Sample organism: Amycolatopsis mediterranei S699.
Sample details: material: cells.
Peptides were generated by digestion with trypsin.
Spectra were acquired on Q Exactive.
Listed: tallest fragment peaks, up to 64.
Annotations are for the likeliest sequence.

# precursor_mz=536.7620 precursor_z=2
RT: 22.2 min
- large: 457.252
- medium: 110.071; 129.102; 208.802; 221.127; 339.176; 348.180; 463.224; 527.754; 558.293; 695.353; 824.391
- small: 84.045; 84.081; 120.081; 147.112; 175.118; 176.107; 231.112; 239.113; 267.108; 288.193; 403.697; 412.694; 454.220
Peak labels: 84.05: imm. E-H2O; 110.07: imm. H; 120.08: imm. F; 175.12: y1+; 221.13: a2+; 231.11: b2-H2O+; 239.11: internal-HT; 267.11: internal-EH; 339.18: y6-H2O++; 348.18: y6++; 403.70: y7-H2O++; 412.69: y7++; 454.22: y8-H2O++; 457.25: y4+; 463.22: y8++; 527.75: precursor-H2O++; 558.29: y5+; 695.35: y6+; 824.39: y7+
Top candidate: FTEHTPQGR
Match confidence: 0.99
PTMs: none; Formula: C46H69N15O15; Calculated monoisotopic mass: 1071.5098 Da; Precursor error: -0.3 ppm; Share of listed intensity explained: 83%; Backbone bonds with an ion: 6 of 8; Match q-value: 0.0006